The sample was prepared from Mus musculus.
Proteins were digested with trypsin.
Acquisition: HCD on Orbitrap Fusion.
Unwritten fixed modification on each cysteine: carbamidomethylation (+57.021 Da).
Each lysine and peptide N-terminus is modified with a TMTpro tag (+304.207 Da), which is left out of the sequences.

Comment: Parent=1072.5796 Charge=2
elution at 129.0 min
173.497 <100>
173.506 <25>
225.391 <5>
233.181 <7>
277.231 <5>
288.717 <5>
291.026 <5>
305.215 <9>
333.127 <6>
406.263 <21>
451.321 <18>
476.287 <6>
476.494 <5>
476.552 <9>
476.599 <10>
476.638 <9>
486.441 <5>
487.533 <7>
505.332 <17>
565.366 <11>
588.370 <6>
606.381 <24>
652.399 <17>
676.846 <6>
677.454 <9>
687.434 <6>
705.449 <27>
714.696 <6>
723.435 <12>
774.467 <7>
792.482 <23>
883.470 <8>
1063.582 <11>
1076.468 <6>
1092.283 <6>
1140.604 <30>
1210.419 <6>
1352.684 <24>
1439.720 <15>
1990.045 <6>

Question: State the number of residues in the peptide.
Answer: 16 residues in total.

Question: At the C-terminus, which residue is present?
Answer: Lysine, written K.

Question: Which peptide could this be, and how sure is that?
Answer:
1. TVTVSPDGSLCASGGK	very high, 99%

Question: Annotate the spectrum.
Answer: 451.32 is y1, 565.37 is y3, 652.40 is y4, 723.44 is y5, 883.47 is y6, 1140.60 is y9, 1352.68 is y11, 676.85 is y11^2, 1439.72 is y12, 406.26 is b1, 505.33 is b2, 606.38 is b3, 705.45 is b4, 792.48 is b5, 588.37 is b3-H2O, 687.43 is b4-H2O, 774.47 is b5-H2O, 677.45 is a4, 1063.58 is prec-H2O^2, 305.22 is cleaved tag

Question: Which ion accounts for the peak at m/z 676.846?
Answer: The ion y11^2 gives the peak at m/z 676.846; it corresponds to the last 11 residues (PDGSLCASGGK), charge 2+.

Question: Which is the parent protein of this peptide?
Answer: Small ribosomal subunit protein RACK1 (Rack1, P68040), residues 197 to 212.